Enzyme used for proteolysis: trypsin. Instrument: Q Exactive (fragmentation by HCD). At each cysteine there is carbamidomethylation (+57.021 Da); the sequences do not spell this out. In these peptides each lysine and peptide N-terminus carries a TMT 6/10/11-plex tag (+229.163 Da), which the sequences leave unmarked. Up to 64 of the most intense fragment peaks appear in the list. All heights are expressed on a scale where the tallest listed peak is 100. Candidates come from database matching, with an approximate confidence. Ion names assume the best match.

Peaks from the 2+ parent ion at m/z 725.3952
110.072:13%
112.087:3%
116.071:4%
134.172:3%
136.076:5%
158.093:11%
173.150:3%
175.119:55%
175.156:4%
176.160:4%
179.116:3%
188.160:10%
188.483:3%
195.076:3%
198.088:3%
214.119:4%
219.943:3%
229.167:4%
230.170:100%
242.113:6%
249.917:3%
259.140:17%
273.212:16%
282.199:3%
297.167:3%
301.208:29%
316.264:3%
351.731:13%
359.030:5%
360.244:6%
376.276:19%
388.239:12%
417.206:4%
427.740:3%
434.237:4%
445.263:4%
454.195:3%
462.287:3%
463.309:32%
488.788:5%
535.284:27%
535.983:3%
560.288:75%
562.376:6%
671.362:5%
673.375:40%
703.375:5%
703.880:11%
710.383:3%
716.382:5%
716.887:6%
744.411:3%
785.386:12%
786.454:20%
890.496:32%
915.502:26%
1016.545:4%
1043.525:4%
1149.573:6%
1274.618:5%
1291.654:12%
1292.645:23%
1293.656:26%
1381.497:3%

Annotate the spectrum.
* 112.087 = imm R-NH3
* 158.093 = y1-NH3
* 175.119 = y1
* 230.170 = intact tag
* 259.140 = y2-NH3
* 273.212 = a1
* 301.208 = b1
* 360.244 = a2
* 388.239 = b2
* 417.206 = y4-NH3
* 434.237 = y4
* 445.263 = b3
* 535.284 = y5
* 560.288 = b4
* 673.375 = b5
* 716.382 = precursor-H2O 2+
* 716.887 = precursor-H2O 2+ M+1
* 786.454 = b6
* 890.496 = y8
* 915.502 = b7
* 1016.545 = b8
* 1149.573 = y11

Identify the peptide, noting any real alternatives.
ASGDLLETGTTR, 99%

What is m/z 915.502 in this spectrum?
The signal at m/z 915.502 is annotated b7: the first 7 residues (ASGDLLE), charge 1+.

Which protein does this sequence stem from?
Transforming, acidic coiled-coil containing protein 2 (Tacc2, E9Q8T1), residues 1651 to 1662.